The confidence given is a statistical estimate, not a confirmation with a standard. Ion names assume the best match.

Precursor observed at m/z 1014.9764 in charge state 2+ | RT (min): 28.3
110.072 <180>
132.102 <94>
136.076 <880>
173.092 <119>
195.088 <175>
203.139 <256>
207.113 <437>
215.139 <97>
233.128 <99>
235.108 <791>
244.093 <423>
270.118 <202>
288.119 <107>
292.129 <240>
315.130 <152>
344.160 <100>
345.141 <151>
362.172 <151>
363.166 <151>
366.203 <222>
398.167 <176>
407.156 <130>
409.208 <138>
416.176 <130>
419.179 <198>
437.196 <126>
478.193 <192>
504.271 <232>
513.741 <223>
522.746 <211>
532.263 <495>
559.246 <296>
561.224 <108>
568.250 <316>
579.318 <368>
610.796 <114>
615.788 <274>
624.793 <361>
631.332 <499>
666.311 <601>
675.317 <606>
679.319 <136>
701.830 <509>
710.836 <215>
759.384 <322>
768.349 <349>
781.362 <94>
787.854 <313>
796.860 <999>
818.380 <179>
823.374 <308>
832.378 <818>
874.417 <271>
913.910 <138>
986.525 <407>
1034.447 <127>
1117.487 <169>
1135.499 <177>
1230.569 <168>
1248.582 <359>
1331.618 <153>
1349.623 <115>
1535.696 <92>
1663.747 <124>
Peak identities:
| m/z | ion |
|---|---|
| 110.072 | imm. H |
| 132.102 | y1+ |
| 136.076 | imm. Y |
| 173.092 | internal TA |
| 195.088 | b2+ |
| 203.139 | y2+ |
| 207.113 | internal AY-CO |
| 215.139 | internal TL |
| 235.108 | internal AY |
| 244.093 | internal QD |
| 288.119 | internal TAD |
| 292.129 | internal GAY |
| 315.130 | internal ADGA |
| 345.141 | internal TADG |
| 363.166 | internal GAYA |
| 366.203 | y3+ |
| 407.156 | internal DGAY |
| 419.179 | b4+ |
| 504.271 | a5+ |
| 532.263 | b5+ |
| 559.246 | b10-H2O++ |
| 568.250 | b10++ |
| 615.788 | b11-H2O++ |
| 624.793 | b11++ |
| 631.332 | b6+ |
| 666.311 | b12-H2O++ |
| 675.317 | b12++ |
| 701.830 | b13-H2O++ |
| 710.836 | b13++ |
| 759.384 | b7+ |
| 768.349 | b14++ |
| 787.854 | b15-H2O++ |
| 796.860 | b15++ |
| 823.374 | b16-H2O++ |
| 832.378 | b16++ |
| 874.417 | b8+ |
| 913.910 | b17++ |
| 1034.447 | b9+ |
| 1117.487 | b10-H2O+ |
| 1135.499 | b10+ |
| 1230.569 | b11-H2O+ |
| 1248.582 | b11+ |
| 1331.618 | b12-H2O+ |
| 1349.623 | b12+ |
| 1535.696 | b14+ |
| 1663.747 | b16+ |
Best candidate: GHSHIVQDC(+57.02)TLTADGAYAL, 0.99
Modified residues: carbamidomethylation on C9
Calculated monoisotopic mass: 2027.9371 Da
Mass error: +0.6 ppm
Intensity explained: 82%
Backbone bonds with an ion: 16 of 18
Measured neutral mass: 2027.938 Da
Order not shown by the fragments: G1-H2, S3-H4

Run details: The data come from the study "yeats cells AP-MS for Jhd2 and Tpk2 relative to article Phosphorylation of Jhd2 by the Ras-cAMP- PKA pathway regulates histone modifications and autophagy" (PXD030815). This one is from Saccharomyces cerevisiae. Sample details: material: affinity-purified protein complexes from cell lysate; medium: YPD rich medium; time: grown to OD600 1.0; extract: anti-FLAG or IgG bead affinity purification, on-bead trypsin digest. Cleaved with trypsin. How were the spectra acquired? On Q Exactive HF, using HCD.